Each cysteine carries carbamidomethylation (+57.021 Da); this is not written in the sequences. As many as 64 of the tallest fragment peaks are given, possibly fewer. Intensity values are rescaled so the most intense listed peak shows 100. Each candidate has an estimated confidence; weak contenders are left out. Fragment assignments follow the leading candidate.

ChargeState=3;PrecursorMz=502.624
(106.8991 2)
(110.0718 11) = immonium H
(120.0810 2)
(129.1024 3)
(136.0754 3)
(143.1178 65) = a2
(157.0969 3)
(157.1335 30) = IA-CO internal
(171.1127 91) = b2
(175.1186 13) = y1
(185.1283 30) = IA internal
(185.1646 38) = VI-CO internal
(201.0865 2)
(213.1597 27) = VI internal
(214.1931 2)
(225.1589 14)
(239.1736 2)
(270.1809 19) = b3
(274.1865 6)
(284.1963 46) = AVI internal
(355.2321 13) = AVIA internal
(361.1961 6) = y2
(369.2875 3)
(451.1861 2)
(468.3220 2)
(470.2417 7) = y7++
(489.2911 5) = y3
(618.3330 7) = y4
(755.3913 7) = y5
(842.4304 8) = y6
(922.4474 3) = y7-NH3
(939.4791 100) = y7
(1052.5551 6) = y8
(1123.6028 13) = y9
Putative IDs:
  VAVIAIPSHEKWR (99%)
Mods: none | Elemental formula: C70H112N20O17 | Theoretical neutral mass: 1504.8514 Da | Intensity explained: 93% | Bonds covered: 11 of 12 | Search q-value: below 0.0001 | Order not shown by the fragments: V1-A2

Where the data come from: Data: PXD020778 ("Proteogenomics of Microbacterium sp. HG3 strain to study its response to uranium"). Sample organism: Microbacterium sp. Recorded for this sample: strain: HG3. Protease: trypsin. The instrument in this experiment was Q Exactive HF.